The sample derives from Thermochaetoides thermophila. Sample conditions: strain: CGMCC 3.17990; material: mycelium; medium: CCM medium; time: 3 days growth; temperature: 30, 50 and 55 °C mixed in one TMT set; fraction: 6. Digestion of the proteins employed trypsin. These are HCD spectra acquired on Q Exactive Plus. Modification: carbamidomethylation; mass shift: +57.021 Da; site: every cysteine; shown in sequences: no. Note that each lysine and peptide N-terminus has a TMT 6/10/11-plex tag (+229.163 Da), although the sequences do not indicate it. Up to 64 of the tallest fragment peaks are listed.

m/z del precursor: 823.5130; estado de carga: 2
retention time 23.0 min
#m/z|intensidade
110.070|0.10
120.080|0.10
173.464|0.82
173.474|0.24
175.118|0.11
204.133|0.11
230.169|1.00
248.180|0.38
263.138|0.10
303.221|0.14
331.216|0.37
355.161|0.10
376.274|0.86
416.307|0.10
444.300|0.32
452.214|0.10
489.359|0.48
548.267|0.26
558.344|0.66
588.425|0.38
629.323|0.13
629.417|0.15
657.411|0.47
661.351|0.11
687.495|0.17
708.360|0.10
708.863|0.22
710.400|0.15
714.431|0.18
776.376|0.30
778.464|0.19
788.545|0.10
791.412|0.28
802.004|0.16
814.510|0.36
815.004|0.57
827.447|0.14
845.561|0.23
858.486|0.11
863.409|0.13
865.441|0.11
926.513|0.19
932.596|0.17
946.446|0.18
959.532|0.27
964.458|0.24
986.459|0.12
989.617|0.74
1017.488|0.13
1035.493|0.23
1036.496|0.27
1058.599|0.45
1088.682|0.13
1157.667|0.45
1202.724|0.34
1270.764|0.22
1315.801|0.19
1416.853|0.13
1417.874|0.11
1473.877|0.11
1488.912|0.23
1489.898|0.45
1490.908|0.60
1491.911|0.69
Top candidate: TLNVGSGTVVIK
Certainty: almost certain, 99%
Modified residues: only the fixed ones
Explained intensity: 53%
Cleavages seen: 11 of 11
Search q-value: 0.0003
From protein: Putative lipid-binding protein (CTHT_0056130, G0SC68)
Species: Chaetomium thermophilum
Observed mass: 1645.011 Da
Order not shown by the fragments: none
Interpreted peaks: 230.169: tag ion; 303.221: a1; 331.216: b1; 376.274: y1; 416.307: a2; 444.300: b2; 489.359: y2; 558.344: b3; 588.425: y3; 629.417: a4; 657.411: b4; 687.495: y4; 714.431: b5; 788.545: y5; 814.510: p-H2O^2; 815.004: p-NH3^2; 845.561: y6; 858.486: b7; 932.596: y7; 959.532: b8; 989.617: y8; 1058.599: b9; 1088.682: y9; 1157.667: b10; 1202.724: y10; 1315.801: y11